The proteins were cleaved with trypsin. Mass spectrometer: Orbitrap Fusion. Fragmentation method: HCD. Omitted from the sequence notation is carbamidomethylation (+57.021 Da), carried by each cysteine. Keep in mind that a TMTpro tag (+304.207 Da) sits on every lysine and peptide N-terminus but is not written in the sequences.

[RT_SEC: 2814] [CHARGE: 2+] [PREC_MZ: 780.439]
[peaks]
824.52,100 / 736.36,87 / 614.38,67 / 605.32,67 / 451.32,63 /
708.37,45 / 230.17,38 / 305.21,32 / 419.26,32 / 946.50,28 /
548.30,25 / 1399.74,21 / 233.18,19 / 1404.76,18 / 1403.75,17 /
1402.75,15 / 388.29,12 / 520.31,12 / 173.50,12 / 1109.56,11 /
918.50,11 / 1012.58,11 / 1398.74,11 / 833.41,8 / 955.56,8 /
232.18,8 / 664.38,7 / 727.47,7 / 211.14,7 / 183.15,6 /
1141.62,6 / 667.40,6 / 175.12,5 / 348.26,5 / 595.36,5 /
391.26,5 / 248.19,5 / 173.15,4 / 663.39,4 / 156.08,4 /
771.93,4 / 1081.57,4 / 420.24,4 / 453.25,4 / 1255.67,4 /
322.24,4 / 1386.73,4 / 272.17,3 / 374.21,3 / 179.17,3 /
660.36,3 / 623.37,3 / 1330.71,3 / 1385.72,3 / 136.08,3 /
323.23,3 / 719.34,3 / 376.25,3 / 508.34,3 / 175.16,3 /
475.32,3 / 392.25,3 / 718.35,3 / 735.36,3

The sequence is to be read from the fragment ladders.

Precursor neutral mass is 1558.863 Da (m/z 780.439, charge state 2+).

y series (read from the C-terminus; start 19.018, water plus a proton):
y1 451.32: +432.30 = K(+304.21)
y2 614.38: +163.06 = Y
y3 727.47: +113.09 = L/I
y4 824.52: +97.05 = P
y5 955.56: +131.04 = M
y6 1012.58: +57.02 = G
y7 1141.62: +129.04 = E
Interval from the last y ion to the full peptide (MH+): 418.25 = N with the terminal +304.21

Beginning at a proton (1.007), read the b ions from the N-terminus:
b1 419.26: +418.25 = N with the terminal +304.21
b2 548.30: +129.04 = E
b3 605.32: +57.02 = G
b4 736.36: +131.04 = M
b5 833.41: +97.05 = P
b6 946.50: +113.09 = L/I
b7 1109.56: +163.06 = Y
From the final b ion to the full peptide (MH+, water subtracted): 432.30 = K(+304.21)

This spectrum was matched to NEGMPIYK, which has a computed mass of 1558.867 Da. Telling L from I takes more than these masses.

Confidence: 0.99
Assigned peaks:
136.08,imm. Y
183.15,int(PI-CO)
211.14,int(PI)
305.21,intact tag
374.21,int(PIY)
391.26,a1
419.26,b1
451.32,y1
520.31,a2
548.30,b2
605.32,b3
614.38,y2
708.37,a4
718.35,b4-H2O
719.34,b4-NH3
727.47,y3
736.36,b4
771.93,precursor-NH3^2
824.52,y4
833.41,b5
918.50,a6
946.50,b6
955.56,y5
1012.58,y6
1081.57,a7
1109.56,b7
1141.62,y7